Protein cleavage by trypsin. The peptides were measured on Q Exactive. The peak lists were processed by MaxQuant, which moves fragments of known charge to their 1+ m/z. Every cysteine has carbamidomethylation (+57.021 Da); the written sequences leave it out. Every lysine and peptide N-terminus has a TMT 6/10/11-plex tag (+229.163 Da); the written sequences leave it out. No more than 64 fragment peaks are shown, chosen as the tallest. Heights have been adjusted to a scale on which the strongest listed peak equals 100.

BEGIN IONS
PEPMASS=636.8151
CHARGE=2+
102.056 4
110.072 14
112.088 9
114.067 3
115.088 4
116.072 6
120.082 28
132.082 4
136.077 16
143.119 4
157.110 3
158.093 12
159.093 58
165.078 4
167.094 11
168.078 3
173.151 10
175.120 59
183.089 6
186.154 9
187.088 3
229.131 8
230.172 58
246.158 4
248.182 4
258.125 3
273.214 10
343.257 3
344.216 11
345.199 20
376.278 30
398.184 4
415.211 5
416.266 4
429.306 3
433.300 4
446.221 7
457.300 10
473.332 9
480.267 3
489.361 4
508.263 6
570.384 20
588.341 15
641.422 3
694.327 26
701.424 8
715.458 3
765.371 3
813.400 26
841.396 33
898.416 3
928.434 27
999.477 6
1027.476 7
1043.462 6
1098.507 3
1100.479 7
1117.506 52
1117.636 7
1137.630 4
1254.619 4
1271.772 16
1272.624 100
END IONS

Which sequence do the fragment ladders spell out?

The precursor has m/z 636.8151 and charge 2+, which gives a neutral mass of 1271.616 Da.

Reading the y ions from the C-terminus, with water plus a proton (19.018) as the start:
y1 175.120: +156.102 = R
y2 246.158: +71.038 = A
y(n) 765.371: +519.213 = an open gap
y(n) 928.434: +163.063 = Y
Subtract the last y ion from the whole peptide (MH+): 344.19 = D with the terminal +229.16

Stepping through the b ions from the N-terminus, beginning from a proton (1.007):
b1 345.199: +344.192 = D with the terminal +229.16
b2 508.263: +163.064 = Y
b(n) 694.327: +186.064 = a gap consistent with W, or A + D, or E + G
b(n) 841.396: +147.069 = F
b(n) 1027.476: +186.080 = W
b(n) 1098.507: +71.031 = A
MH+ minus water minus the last b ion: 156.11 = R

Sequence with mass gaps: DY{186.064}FWAR.

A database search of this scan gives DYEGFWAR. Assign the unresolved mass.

The gap of 186.064 is EG, calculated 186.064.
Its calculated mass is 1271.614 Da, and the precursor gives 1271.616.

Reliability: high, 99%
Ion assignments: 1272.624: prec, 175.120: y1, 159.093: Imm-W, 230.172: cleaved tag, 841.396: b5, 120.082: Imm-F, 928.434: y7, 694.327: b4, 813.400: a5, 345.199: b1, 136.077: Imm-Y, 158.093: y1-NH3, 112.088: Imm-R-NH3, 229.131: y2-NH3, 1027.476: b6, 508.263: b2, 999.477: a6, 415.211: y3-NH3, 246.158: y2, 102.056: Imm-E, 480.267: a2, 765.371: y6, 1098.507: b7, 157.110: y1-H2O